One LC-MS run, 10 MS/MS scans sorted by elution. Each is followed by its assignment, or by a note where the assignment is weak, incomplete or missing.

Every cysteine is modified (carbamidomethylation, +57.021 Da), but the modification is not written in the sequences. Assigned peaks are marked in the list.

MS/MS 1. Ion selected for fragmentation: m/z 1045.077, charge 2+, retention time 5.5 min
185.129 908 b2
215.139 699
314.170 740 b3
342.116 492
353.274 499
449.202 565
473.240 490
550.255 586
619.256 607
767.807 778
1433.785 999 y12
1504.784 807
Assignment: ALELASAAQEELLFETILK
Confidence: low
Precursor neutral mass: 2088.139 Da

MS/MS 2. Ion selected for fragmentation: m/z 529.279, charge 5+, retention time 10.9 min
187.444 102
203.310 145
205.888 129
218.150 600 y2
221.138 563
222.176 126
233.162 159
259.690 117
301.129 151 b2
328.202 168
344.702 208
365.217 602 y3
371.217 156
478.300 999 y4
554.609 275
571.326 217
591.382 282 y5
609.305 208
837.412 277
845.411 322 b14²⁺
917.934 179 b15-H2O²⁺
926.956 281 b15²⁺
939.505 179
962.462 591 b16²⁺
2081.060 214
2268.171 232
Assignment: HYEDLSEKISRVMTYAQLLFAK
Confidence: fairly high
Modified residues: none
Precursor neutral mass: 2641.359 Da

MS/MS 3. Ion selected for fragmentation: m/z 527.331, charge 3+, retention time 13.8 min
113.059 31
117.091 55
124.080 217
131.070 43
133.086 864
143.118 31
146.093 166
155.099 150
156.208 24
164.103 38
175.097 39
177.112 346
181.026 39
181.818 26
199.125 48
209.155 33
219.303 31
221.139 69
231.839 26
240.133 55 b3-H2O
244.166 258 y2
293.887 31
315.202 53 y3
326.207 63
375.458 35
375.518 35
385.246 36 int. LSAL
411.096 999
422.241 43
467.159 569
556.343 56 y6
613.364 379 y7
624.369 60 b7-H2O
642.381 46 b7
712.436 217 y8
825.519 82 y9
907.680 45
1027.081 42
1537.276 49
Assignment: ASVLSALLLVGLGAAPK
Confidence: fairly high
Modified residues: none
Precursor neutral mass: 1578.971 Da

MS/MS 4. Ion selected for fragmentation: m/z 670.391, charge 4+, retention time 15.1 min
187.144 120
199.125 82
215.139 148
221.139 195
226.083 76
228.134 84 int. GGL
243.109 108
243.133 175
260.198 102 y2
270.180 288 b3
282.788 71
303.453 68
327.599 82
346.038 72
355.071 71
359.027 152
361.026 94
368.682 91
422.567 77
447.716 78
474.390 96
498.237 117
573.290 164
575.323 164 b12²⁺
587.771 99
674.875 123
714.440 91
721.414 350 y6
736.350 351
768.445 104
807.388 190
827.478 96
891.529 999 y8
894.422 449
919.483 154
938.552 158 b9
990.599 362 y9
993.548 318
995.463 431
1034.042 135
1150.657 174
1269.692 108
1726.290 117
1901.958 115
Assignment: GIVLDLRGNPGGLLNQAVGLSNLFIK
Confidence: fairly high
Modified residues: none
Precursor neutral mass: 2677.535 Da

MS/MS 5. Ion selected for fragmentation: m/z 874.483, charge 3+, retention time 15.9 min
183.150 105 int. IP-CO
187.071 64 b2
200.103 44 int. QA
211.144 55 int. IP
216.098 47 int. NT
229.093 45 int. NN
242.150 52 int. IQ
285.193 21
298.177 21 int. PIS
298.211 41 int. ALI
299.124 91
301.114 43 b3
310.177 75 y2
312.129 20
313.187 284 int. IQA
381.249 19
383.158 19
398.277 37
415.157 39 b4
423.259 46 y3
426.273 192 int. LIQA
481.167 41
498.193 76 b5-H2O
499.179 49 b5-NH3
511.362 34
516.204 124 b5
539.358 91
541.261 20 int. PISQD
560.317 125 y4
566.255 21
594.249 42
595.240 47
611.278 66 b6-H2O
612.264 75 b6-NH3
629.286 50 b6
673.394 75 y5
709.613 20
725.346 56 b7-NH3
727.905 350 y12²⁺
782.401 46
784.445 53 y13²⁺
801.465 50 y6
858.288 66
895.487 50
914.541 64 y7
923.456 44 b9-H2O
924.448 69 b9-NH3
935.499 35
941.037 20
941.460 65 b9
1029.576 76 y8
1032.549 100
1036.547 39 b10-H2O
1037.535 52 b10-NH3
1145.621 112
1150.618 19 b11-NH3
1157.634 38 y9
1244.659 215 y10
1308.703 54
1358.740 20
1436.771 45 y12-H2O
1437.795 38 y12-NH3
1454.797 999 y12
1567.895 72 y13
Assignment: DANNTLIQALIPISQDLQIHIYK
Confidence: high
Modified residues: none
Precursor neutral mass: 2620.427 Da

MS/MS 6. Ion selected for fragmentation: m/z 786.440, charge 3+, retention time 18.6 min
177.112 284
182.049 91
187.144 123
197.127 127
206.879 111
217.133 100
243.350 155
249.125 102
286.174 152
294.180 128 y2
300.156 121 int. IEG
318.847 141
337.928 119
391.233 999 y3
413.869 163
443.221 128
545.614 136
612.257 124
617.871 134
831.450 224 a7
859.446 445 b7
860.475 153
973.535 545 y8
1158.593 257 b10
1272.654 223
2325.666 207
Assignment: VFYHLQAIEGLLNQLNIPFK
Confidence: fairly high
Modified residues: none
Precursor neutral mass: 2356.298 Da

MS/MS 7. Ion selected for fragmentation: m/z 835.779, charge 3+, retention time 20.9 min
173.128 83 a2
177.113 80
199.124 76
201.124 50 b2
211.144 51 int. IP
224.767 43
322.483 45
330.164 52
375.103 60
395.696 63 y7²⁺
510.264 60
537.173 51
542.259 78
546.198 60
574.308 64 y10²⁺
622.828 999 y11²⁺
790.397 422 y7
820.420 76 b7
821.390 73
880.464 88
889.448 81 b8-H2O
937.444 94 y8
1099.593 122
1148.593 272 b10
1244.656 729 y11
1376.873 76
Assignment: SLFETLESQIIPPLFPTETSQK
Confidence: fairly high
Modified residues: none
Precursor neutral mass: 2504.315 Da

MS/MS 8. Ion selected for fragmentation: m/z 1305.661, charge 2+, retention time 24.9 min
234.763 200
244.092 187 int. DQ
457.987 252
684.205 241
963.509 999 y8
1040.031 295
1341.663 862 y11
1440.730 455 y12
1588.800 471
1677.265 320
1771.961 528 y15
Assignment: LDQYYGVLAFVTNYPNLYDTLK
Confidence: low
Precursor neutral mass: 2609.307 Da

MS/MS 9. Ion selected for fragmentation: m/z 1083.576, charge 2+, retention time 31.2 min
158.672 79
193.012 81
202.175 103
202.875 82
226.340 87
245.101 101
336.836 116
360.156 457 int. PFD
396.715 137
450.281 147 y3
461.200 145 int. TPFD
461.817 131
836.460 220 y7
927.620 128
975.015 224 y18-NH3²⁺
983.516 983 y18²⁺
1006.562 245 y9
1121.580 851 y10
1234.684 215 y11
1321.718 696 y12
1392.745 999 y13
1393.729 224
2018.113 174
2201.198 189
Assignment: VTPFDTLASIDAVVASEFRK
Confidence: fairly high
Modified residues: none
Precursor neutral mass: 2165.137 Da

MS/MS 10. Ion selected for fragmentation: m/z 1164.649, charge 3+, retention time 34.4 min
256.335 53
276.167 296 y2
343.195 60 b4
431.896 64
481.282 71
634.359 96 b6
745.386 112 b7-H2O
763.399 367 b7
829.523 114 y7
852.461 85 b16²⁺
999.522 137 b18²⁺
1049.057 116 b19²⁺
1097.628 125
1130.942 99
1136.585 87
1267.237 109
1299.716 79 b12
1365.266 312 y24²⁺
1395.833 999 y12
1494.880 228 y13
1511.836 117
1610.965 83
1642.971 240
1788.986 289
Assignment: ITAGKYEPTPLQPGIHFFVPIIQDILIVDTR
Confidence: fairly high
Modified residues: none
Precursor neutral mass: 3490.925 Da

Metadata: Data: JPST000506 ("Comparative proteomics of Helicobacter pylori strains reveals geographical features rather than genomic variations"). Conditions of this sample: organism: Helicobacter pylori. Digestion was done with trypsin.